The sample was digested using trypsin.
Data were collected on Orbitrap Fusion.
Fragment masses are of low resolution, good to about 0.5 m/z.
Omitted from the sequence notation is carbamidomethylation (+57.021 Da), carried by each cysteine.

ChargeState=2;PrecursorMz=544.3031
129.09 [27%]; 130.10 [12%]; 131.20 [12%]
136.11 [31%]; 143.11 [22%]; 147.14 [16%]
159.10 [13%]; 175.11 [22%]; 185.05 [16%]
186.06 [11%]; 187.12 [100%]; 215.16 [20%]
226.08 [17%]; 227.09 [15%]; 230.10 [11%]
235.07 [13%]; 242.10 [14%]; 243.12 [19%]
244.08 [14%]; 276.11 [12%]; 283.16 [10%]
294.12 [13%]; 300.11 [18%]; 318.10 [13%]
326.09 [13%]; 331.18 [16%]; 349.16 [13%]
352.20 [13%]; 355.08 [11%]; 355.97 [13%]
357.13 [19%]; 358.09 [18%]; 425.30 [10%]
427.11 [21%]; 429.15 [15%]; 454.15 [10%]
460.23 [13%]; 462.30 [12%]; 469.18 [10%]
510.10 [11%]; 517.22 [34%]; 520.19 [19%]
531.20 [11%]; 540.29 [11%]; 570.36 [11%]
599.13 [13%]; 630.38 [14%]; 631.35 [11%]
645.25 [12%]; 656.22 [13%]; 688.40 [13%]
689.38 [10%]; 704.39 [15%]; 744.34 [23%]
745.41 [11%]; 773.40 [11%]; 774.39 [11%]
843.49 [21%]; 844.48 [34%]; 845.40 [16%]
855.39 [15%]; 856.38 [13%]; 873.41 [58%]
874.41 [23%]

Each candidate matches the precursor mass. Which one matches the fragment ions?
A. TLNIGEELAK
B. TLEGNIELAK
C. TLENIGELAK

C, i.e. TLENIGELAK.

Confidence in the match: high
Peaks accounted for: 129.09 y1-H2O, 147.14 y1, 187.12 a2, 215.16 b2, 326.09 b3-H2O, 331.18 y3, 460.23 y4, 517.22 y5, 630.38 y6, 744.34 y7, 745.41 y7 13C, 855.39 y8-H2O, 873.41 y8, 874.41 y8 13C